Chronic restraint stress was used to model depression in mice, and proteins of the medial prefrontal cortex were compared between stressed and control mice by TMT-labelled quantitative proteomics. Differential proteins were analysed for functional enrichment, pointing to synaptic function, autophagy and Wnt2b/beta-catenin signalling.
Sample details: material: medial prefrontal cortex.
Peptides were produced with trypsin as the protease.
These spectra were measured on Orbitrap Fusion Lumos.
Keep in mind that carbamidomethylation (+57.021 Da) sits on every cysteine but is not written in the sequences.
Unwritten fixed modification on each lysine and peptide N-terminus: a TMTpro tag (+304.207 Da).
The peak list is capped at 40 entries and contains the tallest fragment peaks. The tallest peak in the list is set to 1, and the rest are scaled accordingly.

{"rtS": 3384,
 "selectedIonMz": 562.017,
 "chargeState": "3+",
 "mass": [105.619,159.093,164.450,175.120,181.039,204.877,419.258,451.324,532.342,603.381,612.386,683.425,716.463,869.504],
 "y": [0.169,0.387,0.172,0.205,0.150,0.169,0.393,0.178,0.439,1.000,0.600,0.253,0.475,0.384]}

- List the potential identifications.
  NLAIVWAPNLLR, probability 98%

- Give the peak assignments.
  175.120 y1
612.386 y5
683.425 y6
869.504 y7
419.258 b1
532.342 b2
603.381 b3
716.463 b4
159.093 Imm-W

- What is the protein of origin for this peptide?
  Rho GTPase-activating protein 30 (Arhgap30, Q640N3), residues 168 to 179; it is shared, with other genes numbering 3.

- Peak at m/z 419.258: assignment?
  m/z 419.258 corresponds to b1, i.e. the first residue (N), charge 1+.

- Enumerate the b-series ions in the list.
  b1, b2, b3 and b4.